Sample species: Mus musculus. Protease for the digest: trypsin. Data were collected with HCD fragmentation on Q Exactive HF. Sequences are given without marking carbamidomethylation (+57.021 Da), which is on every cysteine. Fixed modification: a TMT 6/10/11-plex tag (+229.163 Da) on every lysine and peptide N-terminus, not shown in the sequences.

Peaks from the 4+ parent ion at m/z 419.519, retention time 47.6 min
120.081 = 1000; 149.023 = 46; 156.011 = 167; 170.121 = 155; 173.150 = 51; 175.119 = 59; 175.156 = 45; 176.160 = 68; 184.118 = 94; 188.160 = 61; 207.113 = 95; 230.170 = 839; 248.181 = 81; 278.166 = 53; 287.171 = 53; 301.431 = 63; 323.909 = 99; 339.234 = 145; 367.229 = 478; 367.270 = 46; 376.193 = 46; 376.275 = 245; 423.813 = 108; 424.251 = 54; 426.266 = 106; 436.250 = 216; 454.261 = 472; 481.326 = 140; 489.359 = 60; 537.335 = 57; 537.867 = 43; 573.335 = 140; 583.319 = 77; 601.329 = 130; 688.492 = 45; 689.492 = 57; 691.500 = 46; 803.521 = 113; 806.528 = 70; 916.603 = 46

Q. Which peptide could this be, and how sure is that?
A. HSFIDLKK, secure

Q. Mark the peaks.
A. {"376.275": "y(1)", "367.270": "y(2)++", "423.813": "y(3)++", "481.326": "y(4)++", "537.867": "y(5)++", "367.229": "b(1)", "184.118": "b(1)++", "454.261": "b(2)", "601.329": "b(3)", "436.250": "b(2)-H2O", "583.319": "b(3)-H2O", "339.234": "a(1)", "426.266": "a(2)", "573.335": "a(3)", "120.081": "immonium F", "230.170": "whole tag"}